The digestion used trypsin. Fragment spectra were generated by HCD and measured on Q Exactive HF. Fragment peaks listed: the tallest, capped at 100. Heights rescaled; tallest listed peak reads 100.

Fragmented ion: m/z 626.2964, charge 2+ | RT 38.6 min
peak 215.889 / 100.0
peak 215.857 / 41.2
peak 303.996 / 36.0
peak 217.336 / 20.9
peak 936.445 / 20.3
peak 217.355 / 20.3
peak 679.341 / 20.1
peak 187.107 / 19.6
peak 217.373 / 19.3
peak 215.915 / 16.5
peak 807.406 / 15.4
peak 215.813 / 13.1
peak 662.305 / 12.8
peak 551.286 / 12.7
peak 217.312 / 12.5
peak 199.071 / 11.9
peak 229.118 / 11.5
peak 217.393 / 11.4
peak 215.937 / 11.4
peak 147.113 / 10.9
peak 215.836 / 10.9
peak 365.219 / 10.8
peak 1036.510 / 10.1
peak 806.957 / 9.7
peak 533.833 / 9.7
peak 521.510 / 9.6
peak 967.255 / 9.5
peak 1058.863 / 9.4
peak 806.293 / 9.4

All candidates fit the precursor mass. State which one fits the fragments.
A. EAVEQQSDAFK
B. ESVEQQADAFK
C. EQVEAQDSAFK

Answer: B

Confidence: very strong, 99%
Explained peaks: {"y1": 147.11, "b2-H2O": 199.07, "y3": 365.22, "y5": 551.29, "y6-NH3": 662.31, "y6": 679.34, "y7": 807.41, "y8": 936.45}